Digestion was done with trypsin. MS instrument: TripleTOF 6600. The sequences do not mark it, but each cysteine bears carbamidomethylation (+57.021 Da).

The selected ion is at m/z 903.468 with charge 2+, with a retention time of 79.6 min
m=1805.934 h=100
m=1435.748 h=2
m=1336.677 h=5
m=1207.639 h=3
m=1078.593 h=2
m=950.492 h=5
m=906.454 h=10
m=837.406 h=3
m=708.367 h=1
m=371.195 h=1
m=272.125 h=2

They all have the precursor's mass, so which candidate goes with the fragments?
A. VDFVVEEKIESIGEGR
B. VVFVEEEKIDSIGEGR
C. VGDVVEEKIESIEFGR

The peptide is VGDVVEEKIESIEFGR (C). The b and y ions that match come to 0 for A, 0 for B and 9 for C.

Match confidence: confident, 99%
Peak assignments:
  1805.934 precursor
  1336.677 y11
  950.492 y8
  837.406 y7
  1207.639 y10
  1435.748 y12
  1078.593 y9
  272.125 b3
  708.367 y6
  371.195 b4